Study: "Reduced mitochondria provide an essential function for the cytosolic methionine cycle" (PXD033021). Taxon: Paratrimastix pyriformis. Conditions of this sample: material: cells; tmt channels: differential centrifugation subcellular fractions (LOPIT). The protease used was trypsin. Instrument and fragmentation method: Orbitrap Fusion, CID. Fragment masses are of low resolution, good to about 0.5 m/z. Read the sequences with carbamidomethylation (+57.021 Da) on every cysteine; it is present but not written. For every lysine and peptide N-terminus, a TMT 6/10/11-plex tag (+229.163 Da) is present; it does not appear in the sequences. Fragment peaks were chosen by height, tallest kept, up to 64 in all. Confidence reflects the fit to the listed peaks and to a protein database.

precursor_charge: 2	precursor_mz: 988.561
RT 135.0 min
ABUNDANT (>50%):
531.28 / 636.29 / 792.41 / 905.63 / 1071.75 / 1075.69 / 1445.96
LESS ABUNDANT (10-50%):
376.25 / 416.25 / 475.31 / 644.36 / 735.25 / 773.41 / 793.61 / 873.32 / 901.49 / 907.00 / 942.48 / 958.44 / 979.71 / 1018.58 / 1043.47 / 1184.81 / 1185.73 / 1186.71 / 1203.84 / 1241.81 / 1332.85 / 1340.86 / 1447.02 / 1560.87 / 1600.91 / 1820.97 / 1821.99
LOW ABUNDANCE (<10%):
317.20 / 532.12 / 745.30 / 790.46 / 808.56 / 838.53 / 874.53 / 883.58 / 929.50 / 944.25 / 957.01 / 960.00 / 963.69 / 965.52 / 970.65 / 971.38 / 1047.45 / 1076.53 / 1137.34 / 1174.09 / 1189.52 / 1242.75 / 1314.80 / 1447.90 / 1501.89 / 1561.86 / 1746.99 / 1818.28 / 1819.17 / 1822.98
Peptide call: no confident match
Precursor neutral mass: 1975.107 Da